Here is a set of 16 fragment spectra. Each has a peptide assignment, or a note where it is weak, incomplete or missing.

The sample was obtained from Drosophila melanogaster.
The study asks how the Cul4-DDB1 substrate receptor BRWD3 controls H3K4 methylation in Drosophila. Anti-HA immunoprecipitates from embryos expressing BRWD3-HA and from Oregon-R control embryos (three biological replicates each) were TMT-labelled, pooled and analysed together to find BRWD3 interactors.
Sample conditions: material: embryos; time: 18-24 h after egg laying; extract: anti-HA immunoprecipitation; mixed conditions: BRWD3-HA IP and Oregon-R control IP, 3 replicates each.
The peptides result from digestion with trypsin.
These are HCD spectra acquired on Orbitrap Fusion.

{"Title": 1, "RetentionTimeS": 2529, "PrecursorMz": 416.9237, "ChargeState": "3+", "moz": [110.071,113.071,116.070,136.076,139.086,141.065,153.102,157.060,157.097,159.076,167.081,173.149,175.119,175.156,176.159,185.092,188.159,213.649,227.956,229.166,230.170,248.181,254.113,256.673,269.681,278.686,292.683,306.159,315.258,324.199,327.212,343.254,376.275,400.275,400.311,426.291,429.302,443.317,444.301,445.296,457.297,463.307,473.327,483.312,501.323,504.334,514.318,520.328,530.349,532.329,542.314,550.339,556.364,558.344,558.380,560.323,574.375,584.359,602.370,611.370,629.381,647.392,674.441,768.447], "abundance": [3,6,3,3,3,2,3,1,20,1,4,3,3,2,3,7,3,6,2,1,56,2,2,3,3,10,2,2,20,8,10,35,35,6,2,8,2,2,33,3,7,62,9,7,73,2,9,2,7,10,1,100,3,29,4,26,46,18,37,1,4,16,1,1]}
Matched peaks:
141.07: internal TG-H2O
157.10: internal PS-CO
159.08: internal TG
167.08: internal PS-H2O
185.09: internal PS
230.17: whole tag
315.26: a1
324.20: y4++
343.25: b1
376.28: y1
426.29: b2-H2O
444.30: b2
445.30: y2-H2O
463.31: y2
473.33: a3
483.31: b3-H2O
501.32: b3
532.33: y3-H2O
550.34: y3
574.38: a4
584.36: b4-H2O
602.37: b4
629.38: y4-H2O
647.39: y4
768.45: b6-H2O
Top candidate: [TMT6plex]-LTGTPSSK[TMT6plex] (confident)
Error: +0.1 ppm; Explained intensity: 77%; Observed mass: 1247.749 Da

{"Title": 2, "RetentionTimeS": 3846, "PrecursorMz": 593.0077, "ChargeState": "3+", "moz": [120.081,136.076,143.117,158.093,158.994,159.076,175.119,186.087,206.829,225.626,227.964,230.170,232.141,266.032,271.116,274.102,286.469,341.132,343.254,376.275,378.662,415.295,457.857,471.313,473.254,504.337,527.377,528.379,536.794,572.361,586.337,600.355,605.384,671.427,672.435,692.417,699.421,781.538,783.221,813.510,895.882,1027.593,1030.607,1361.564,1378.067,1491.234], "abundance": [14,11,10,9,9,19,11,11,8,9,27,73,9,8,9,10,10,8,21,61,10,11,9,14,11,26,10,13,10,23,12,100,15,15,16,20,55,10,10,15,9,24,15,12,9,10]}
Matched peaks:
159.08: internal SA
230.17: whole tag
274.10: internal SAD
343.25: b1
376.28: y1
471.31: b2
504.34: y2
572.36: a3
600.36: b3
605.38: y3
671.43: a4
692.42: y4
699.42: b4
Top candidate: [TMT6plex]-LQEVLSADSTQK[TMT6plex] (confident)
Error: -1.2 ppm; Explained intensity: 54%; Observed mass: 1776.001 Da

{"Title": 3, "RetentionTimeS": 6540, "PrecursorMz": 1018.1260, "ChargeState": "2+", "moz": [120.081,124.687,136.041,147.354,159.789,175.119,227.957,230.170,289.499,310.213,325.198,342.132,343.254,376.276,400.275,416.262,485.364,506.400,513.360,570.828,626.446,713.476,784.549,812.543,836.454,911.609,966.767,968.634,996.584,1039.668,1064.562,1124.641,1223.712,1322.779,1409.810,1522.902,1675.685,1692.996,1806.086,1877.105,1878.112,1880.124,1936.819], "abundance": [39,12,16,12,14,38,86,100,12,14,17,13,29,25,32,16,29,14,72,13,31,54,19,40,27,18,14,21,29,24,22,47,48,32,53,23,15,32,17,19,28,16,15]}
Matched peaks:
175.12: y1
230.17: whole tag
310.21: internal PLV
343.25: b1
400.28: b2
416.26: y4
485.36: a3
513.36: b3
626.45: b4
713.48: b5
784.55: a6
812.54: b6
911.61: b7
968.63: b8
996.58: y10
1039.67: b9
1124.64: y12
1223.71: y13
1322.78: y14
1409.81: y15
1522.90: y16
1693.00: y18
Top candidate: [TMT6plex]-LGLLSVVGAPLVAAEGALR (confident)
Error: -1.5 ppm; Explained intensity: 64%; Observed mass: 2034.237 Da

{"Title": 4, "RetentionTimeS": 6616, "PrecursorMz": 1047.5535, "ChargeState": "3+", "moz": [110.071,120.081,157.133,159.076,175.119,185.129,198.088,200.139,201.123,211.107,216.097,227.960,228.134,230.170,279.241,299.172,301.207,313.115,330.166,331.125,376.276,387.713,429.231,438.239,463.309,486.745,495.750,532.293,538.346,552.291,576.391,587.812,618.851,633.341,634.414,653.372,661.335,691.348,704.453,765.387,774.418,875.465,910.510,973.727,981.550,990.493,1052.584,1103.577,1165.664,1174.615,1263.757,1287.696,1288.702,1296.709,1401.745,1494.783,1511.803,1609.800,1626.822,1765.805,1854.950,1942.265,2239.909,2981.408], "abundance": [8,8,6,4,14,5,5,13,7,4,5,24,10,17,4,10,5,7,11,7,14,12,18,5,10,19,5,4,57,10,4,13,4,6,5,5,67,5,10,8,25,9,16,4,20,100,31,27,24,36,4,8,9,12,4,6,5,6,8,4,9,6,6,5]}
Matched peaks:
110.07: imm(H)
157.13: internal IA-CO
159.08: internal AS
175.12: y1
185.13: internal IA
198.09: internal NT-H2O
200.14: internal IN-CO
201.12: internal SL
216.10: internal NT
228.13: internal IN
230.17: whole tag
299.17: internal AIN
313.12: internal DNT-H2O
330.17: internal SEI
331.13: internal DNT
532.29: b4
538.35: y4
633.34: a5
653.37: y5
661.34: b5
774.42: b6
875.47: b7
910.51: y8
981.55: y9
990.49: b8
1052.58: y10
1103.58: b9
1165.66: y11
1174.62: b10
1287.70: b11
1288.70: b11 M+1
1296.71: y12
1401.75: b12
1494.78: y14-NH3
1511.80: y14
1609.80: y15-NH3
1626.82: y15
Top candidate: [TMT6plex]-GASSEITDIAINLDNTMLAAGSLDHILR (confident)
Error: +0.0 ppm; Explained intensity: 73%; Observed mass: 3139.639 Da

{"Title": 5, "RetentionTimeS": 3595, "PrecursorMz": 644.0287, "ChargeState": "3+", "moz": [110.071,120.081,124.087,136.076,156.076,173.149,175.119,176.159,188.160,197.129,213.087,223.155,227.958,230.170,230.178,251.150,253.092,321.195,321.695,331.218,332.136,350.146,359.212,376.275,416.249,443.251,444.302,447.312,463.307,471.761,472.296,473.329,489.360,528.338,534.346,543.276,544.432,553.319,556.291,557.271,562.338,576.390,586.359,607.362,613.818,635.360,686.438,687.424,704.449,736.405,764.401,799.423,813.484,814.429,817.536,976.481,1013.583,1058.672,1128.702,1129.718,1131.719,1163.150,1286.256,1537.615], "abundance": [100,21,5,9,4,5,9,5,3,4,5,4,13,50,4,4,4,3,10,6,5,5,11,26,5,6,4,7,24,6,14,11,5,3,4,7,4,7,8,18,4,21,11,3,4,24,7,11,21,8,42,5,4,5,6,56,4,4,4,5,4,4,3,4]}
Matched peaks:
110.07: imm(H)
136.08: imm(Y)
213.09: internal PD
223.16: y2-H2O++
230.17: whole tag
251.15: internal HI
253.09: internal DH
331.22: a1
350.15: internal PDH
359.21: b1
376.28: y1
444.30: a2
463.31: y2
472.30: b2
557.27: b7++
576.39: y3
607.36: a3
613.82: b8++
635.36: b3
686.44: y4-H2O
687.42: y4-NH3
704.45: y4
736.41: a4
764.40: b4
817.54: y5
976.48: b6
Top candidate: [TMT6plex]-ELYEPDHIQISK[TMT6plex] (confident)
Error: +1.5 ppm; Explained intensity: 68%; Observed mass: 1929.064 Da

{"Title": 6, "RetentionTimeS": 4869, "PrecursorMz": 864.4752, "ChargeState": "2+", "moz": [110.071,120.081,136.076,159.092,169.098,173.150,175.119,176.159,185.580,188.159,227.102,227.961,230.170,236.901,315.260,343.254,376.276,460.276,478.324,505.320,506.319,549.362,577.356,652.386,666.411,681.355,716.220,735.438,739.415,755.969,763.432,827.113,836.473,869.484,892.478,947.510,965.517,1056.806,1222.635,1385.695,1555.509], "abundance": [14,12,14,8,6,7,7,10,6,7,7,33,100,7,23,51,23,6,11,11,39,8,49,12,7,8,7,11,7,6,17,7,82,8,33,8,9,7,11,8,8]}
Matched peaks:
120.08: imm(F)
136.08: imm(Y)
159.09: imm(W)
227.10: internal EP
230.17: whole tag
315.26: a1
343.25: b1
376.28: y1
478.32: a2
505.32: y2
506.32: b2
549.36: a3
577.36: b3
652.39: y3
735.44: a4
739.42: y4
763.43: b4
836.47: y5
892.48: b5
947.51: y6-H2O
965.52: y6
1222.64: y8
1385.70: y9
Top candidate: [TMT6plex]-LYAWEPSFEK[TMT6plex] (confident)
Error: +1.3 ppm; Explained intensity: 78%; Observed mass: 1726.936 Da

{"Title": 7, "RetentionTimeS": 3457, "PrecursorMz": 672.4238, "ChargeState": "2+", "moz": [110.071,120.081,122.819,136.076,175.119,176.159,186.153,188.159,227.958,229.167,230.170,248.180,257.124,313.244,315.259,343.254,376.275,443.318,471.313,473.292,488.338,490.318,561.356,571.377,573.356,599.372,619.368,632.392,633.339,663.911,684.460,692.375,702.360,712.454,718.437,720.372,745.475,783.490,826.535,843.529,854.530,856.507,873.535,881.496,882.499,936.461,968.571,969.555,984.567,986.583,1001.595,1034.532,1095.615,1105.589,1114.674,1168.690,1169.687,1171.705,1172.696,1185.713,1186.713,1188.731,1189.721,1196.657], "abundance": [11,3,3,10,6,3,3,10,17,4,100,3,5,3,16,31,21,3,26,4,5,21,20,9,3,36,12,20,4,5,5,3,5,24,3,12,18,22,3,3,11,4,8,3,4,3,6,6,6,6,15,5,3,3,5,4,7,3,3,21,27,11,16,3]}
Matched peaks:
230.17: whole tag
257.12: internal QQ
315.26: a1
343.25: b1
376.28: y1
443.32: a2
471.31: b2
473.29: y2-NH3
490.32: y2
561.36: y3
571.38: a3
599.37: b3
632.39: y4
663.91: precursor-NH3++
684.46: a4
712.45: b4
745.48: y5
783.49: b5
826.54: a6
854.53: b6
856.51: y6-NH3
873.54: y6
968.57: b7
984.57: y7-NH3
1001.60: y7
Top candidate: [TMT6plex]-LQQLAANK[TMT6plex] (confident)
Error: -0.6 ppm; Explained intensity: 63%; Observed mass: 1342.833 Da

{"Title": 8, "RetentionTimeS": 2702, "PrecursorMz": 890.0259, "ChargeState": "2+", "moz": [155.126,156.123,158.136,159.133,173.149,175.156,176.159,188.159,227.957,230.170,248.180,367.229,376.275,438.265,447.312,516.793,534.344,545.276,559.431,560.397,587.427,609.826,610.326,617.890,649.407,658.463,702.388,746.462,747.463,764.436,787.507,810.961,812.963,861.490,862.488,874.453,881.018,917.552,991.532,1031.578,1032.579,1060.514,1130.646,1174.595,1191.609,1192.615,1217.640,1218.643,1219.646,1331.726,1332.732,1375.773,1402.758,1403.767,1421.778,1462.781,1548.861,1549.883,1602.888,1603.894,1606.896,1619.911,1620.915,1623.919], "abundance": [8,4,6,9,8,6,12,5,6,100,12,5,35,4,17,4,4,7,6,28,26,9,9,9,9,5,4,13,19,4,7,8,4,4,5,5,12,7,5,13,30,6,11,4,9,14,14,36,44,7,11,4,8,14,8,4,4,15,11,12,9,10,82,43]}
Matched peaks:
230.17: whole tag
376.28: y1
545.28: b3
617.89: y7++
649.41: y4
702.39: b9++
764.44: y5
881.02: precursor-H2O++
1130.65: b6
1375.77: a9
1403.77: b9
Top candidate: [TMT6plex]-EADK[TMT6plex]IDATTK[TMT6plex] (leaning)
Observed mass: 1778.037 Da

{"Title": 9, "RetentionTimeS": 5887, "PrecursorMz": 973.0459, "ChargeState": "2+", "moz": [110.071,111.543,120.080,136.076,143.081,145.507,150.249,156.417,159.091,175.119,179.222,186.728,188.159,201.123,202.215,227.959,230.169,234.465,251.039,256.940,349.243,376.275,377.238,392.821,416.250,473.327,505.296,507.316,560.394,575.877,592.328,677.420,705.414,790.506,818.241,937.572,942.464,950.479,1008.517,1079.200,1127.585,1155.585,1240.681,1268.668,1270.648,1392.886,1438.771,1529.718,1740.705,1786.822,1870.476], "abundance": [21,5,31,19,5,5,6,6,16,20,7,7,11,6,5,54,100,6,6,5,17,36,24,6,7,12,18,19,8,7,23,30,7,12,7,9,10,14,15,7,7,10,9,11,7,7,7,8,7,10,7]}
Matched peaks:
120.08: imm(F)
230.17: whole tag
349.24: a1
376.28: y1
377.24: b1
505.30: b2
507.32: y2
592.33: b3
677.42: y4
705.41: b4
790.51: y5
937.57: y6
1008.52: b7
1127.59: a8
1155.59: b8
1240.68: y9
1268.67: b9
1438.77: b11
Top candidate: [TMT6plex]-FQSISSEFLGLMK[TMT6plex] (confident)
Error: -1.2 ppm; Explained intensity: 54%; Observed mass: 1944.077 Da

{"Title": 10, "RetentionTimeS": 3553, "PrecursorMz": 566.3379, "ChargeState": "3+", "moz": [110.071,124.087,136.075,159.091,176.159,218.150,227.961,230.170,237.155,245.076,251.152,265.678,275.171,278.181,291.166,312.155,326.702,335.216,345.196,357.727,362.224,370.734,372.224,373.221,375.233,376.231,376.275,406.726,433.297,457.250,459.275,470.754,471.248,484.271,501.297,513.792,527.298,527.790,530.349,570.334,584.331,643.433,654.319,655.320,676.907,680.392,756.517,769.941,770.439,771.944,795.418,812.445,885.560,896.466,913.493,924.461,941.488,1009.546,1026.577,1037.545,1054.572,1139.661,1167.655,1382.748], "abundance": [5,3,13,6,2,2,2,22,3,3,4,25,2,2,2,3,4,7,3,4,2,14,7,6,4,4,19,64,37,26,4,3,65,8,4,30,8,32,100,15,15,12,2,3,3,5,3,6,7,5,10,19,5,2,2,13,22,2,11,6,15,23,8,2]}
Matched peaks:
230.17: whole tag
245.08: internal DE
251.15: b2++
265.68: y3++
291.17: b3-NH3++
312.16: internal PVD
345.20: b1
376.28: y1
406.73: b5++
433.30: y2
471.25: b6++
484.27: b2-NH3
501.30: b2
527.79: b7++
530.35: y3
584.33: b8++
643.43: y4
676.91: y10++
680.39: b4-NH3
756.52: y5
795.42: b5-NH3
812.45: b5
885.56: y6
913.49: a6
924.46: b6-NH3
941.49: b6
1026.58: a7
1037.55: b7-NH3
1054.57: b7
1139.66: a8
1167.66: b8
Top candidate: [TMT6plex]-DRPVDELLPGK[TMT6plex] (confident)
Error: -0.4 ppm; Explained intensity: 73%; Observed mass: 1695.992 Da

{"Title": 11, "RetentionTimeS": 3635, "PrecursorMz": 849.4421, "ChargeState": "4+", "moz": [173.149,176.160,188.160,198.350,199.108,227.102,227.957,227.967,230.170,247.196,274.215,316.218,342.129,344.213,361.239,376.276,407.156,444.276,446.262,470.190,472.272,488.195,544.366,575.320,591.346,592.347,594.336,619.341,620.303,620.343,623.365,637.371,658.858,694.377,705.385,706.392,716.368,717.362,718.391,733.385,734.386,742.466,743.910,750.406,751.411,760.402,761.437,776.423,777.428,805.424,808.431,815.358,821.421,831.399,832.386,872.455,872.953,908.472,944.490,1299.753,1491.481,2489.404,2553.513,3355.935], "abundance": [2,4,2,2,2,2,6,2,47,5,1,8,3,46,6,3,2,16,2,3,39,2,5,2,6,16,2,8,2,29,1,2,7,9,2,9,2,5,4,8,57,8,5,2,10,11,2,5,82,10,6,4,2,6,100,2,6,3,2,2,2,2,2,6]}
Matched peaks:
230.17: whole tag
376.28: y1
544.37: y3
594.34: b6++
658.86: b7++
694.38: b8++
742.47: y5
743.91: b9++
808.43: b10++
872.95: b11++
908.47: b12++
Top candidate: [TMT6plex]-QK[TMT6plex]DEEVEAVEEAAAPEPEDQPTPAK[TMT6plex] (fairly confident)
Error: -0.1 ppm; Explained intensity: 15%; Observed mass: 3393.739 Da

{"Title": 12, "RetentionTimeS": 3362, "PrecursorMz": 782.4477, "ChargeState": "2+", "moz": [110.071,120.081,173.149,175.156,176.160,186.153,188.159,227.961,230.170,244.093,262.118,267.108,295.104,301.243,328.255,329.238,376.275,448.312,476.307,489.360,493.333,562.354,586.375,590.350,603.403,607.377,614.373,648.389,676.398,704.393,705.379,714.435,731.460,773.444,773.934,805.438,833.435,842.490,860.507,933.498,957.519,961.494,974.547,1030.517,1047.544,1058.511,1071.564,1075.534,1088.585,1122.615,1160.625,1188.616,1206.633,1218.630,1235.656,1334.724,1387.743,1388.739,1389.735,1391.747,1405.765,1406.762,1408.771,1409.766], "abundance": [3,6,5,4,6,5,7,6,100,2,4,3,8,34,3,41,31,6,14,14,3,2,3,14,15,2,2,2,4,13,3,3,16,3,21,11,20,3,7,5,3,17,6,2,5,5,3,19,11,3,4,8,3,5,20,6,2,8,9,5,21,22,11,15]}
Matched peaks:
120.08: imm(F)
230.17: whole tag
244.09: internal NE
262.12: internal FN
301.24: a1
329.24: b1
376.28: y1
448.31: a2
476.31: b2
489.36: y2
562.35: a3
586.38: y3-NH3
590.35: b3
603.40: y3
676.40: a4
704.39: b4
714.44: y4-NH3
731.46: y4
773.44: precursor-H2O++
773.93: precursor-NH3++
805.44: a5
833.44: b5
842.49: y5-H2O
860.51: y5
933.50: a6
957.52: y6-NH3
961.49: b6
974.55: y6
1047.54: a7
1058.51: b7-NH3
1071.56: y7-NH3
1075.53: b7
1088.59: y7
1160.63: a8
1188.62: b8
1218.63: y8-NH3
1235.66: y8
Top candidate: [TMT6plex]-VFNNEQNLK[TMT6plex] (confident)
Error: -0.9 ppm; Explained intensity: 75%; Observed mass: 1562.881 Da

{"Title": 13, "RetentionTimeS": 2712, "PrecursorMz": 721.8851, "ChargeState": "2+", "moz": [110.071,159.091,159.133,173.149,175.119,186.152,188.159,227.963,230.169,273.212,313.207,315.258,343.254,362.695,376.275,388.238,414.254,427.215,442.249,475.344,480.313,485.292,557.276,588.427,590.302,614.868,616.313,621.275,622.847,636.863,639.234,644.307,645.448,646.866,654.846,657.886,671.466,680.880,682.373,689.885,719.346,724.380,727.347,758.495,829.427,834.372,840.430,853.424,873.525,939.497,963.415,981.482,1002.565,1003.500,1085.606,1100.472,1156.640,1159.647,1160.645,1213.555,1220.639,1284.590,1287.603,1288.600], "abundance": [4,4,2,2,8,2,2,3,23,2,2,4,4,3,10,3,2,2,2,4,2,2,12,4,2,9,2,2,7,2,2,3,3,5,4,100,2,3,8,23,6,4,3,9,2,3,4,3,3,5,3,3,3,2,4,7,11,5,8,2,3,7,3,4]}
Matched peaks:
230.17: whole tag
376.28: y1
442.25: b2-CH4SO
475.34: y2
557.28: b3-CH4SO
588.43: y3
621.28: b3
644.31: b4-CH4SO
671.47: y4-CH4SO
689.89: precursor-CH4SO++
758.50: y5-CH4SO
873.53: y6-CH4SO
1002.57: y7-CH4SO
1003.50: b7-CH4SO
Top candidate: [TMT6plex]-M[Oxidation]EDSM[Oxidation]LVK[TMT6plex] (fairly confident)
Error: -0.4 ppm; Explained intensity: 26%; Observed mass: 1441.756 Da

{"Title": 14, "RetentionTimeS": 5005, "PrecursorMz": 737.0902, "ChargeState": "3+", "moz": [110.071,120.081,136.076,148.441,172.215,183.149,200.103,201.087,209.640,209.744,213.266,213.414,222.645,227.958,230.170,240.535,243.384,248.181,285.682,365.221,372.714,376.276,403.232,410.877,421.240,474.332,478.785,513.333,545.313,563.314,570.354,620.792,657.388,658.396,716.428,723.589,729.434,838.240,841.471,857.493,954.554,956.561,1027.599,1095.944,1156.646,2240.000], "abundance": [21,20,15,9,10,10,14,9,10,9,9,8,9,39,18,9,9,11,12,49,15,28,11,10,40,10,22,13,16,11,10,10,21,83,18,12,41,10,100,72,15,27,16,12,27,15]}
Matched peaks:
110.07: imm(H)
200.10: internal AQ
201.09: internal AE
230.17: whole tag
285.68: y3++
372.71: y5++
376.28: y1
421.24: y6++
513.33: y2
545.31: b3
570.35: y3
657.39: y4
658.40: b4
729.43: b5
841.47: y6
857.49: b6
954.55: y7
956.56: b7
1027.60: b8
1156.65: b9
Top candidate: [TMT6plex]-DSLLAQVAEVLPSSGHK[TMT6plex] (confident)
Error: -1.5 ppm; Explained intensity: 62%; Observed mass: 2208.249 Da

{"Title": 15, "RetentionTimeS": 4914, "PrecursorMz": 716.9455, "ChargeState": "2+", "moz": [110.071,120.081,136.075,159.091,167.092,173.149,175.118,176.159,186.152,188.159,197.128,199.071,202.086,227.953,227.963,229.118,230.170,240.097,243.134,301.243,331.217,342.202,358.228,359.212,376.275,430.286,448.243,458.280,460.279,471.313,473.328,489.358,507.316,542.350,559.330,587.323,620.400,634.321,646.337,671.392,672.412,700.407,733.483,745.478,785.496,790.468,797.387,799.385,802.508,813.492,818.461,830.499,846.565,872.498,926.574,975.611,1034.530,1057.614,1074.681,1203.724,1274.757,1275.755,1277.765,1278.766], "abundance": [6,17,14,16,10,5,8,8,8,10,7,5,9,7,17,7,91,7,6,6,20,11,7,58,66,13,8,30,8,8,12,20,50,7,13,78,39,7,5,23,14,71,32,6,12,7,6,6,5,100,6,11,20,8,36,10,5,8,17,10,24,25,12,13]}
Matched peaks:
229.12: internal VE
230.17: whole tag
243.13: internal EL
331.22: a1
342.20: internal VEL
359.21: b1
376.28: y1
430.29: a2
458.28: b2
507.32: y2
559.33: a3
587.32: b3
620.40: y3
672.41: a4
700.41: b4
733.48: y4
785.50: a5
813.49: b5
846.57: y5
926.57: b6
975.61: y6
1057.61: b7
1074.68: y7
Top candidate: [TMT6plex]-EVELLIMK[TMT6plex] (confident)
Error: -0.9 ppm; Explained intensity: 66%; Observed mass: 1431.876 Da

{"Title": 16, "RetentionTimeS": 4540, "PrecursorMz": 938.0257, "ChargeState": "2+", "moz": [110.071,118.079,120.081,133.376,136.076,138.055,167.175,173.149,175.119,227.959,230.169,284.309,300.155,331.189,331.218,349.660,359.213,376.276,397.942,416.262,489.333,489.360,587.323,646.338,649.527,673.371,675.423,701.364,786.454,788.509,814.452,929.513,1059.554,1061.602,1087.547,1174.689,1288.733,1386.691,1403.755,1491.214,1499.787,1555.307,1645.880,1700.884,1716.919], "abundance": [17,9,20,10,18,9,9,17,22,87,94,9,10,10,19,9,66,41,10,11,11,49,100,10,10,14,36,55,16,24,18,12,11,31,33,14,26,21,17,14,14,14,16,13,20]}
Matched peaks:
230.17: whole tag
300.16: internal EIG
331.22: a1
359.21: b1
376.28: y1
489.36: y2
587.32: b3
673.37: a4
675.42: y4
701.36: b4
786.45: a5
788.51: y5
814.45: b5
929.51: precursor-NH3++
1059.55: a8
1061.60: y8
1087.55: b8
1174.69: y9
1288.73: y10
1386.69: b11
1403.76: y11
1499.79: b12
Top candidate: [TMT6plex]-EIDNLGSEIGELK[TMT6plex] (confident)
Error: -1.8 ppm; Explained intensity: 66%; Observed mass: 1874.037 Da